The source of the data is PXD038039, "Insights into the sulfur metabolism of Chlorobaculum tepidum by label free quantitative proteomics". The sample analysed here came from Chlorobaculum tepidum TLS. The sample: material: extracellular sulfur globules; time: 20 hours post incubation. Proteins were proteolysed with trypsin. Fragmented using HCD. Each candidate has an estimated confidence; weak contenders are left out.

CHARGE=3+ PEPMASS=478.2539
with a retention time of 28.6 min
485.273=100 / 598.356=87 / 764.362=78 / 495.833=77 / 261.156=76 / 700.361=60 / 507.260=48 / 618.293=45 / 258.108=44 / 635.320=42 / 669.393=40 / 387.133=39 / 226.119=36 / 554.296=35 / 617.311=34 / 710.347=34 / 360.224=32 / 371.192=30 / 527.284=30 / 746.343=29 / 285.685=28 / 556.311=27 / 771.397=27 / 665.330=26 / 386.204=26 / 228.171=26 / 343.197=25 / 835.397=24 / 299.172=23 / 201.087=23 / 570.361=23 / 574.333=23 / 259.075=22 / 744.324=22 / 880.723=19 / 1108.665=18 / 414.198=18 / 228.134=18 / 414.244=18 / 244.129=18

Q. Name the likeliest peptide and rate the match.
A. VKAADIAEQM[+15.9949]VNK (confidence 99%)

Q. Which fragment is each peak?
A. 485.273 (b5), 598.356 (b6), 764.362 (y6), 261.156 (y2), 700.361 (y6-CH4SO), 507.260 (y4), 618.293 (y5-NH3), 258.108 (internal EQ), 635.320 (y5), 669.393 (b7), 360.224 (y3), 371.192 (internal AADI), 771.397 (y7-CH4SO), 386.204 (internal KAAD), 228.171 (b2), 343.197 (y3-NH3), 835.397 (y7), 201.087 (internal AE), 570.361 (a6), 244.129 (y2-NH3)

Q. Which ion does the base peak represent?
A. The peak at m/z 485.273 belongs to b5, i.e. the first 5 residues (VKAAD), charge 1+.

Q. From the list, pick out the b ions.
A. b2, b5, b6 and b7.

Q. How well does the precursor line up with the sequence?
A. Against the calculated m/z of 478.2537, the error is +0.5 ppm.